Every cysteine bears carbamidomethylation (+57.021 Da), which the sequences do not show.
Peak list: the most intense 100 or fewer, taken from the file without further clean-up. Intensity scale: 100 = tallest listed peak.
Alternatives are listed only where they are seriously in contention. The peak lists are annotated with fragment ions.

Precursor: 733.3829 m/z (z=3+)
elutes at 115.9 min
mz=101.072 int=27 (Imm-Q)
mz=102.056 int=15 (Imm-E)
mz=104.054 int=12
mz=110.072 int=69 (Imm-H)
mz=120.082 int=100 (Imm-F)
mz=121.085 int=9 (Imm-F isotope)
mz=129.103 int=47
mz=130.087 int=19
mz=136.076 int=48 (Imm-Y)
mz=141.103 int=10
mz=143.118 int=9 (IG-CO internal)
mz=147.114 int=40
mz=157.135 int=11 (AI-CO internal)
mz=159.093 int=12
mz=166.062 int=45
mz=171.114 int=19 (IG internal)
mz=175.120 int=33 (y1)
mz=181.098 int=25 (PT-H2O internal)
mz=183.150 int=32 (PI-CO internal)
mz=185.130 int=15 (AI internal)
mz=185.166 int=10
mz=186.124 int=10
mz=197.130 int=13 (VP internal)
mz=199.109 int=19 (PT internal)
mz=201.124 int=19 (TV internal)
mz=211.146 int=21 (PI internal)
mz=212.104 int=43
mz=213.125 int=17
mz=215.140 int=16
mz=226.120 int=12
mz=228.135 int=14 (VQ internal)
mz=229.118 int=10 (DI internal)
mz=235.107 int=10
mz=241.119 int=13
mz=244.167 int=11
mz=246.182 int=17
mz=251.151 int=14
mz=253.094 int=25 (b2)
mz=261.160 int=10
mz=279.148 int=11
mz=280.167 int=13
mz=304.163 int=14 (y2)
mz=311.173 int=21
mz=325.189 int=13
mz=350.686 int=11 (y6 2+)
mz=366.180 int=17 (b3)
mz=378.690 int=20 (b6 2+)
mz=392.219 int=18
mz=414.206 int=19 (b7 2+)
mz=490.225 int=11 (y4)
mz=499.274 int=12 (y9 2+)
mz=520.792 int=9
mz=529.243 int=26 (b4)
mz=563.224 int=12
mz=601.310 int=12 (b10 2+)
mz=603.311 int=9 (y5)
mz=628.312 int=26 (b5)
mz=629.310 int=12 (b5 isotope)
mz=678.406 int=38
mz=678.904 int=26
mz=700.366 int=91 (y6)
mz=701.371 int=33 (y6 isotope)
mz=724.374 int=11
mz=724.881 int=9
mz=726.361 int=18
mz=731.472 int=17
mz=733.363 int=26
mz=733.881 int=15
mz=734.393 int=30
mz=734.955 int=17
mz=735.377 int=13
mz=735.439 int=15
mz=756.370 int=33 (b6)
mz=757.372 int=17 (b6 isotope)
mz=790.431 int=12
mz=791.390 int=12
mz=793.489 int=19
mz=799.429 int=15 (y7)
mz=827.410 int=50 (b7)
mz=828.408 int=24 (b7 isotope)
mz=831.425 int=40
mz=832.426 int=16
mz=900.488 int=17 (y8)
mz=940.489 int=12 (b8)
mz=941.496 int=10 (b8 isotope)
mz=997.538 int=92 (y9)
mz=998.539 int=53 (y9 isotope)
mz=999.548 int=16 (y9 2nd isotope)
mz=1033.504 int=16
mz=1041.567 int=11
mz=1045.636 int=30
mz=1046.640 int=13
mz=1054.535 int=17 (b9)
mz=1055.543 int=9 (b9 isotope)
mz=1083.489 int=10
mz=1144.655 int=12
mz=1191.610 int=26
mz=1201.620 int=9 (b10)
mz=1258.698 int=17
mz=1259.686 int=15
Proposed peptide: HDIYVQAINFPTVPIGEER (0.99)
Modified residues: none
Elemental formula: C100H152N26O30
Bond coverage: 16 of 18
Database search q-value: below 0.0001
From protein: 5-aminolevulinate synthase, mitochondrial (HEM1, O94069)
Protein positions: 457-475
Protein's organism: Candida albicans
Measured neutral mass: 2197.127 Da

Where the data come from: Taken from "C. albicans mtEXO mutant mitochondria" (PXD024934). Sample: Candida albicans. Conditions of this sample: material: isolated mitochondria; extract: FASP trypsin digest. Digestion protease: trypsin. Run on LTQ Orbitrap Elite, fragmented with HCD.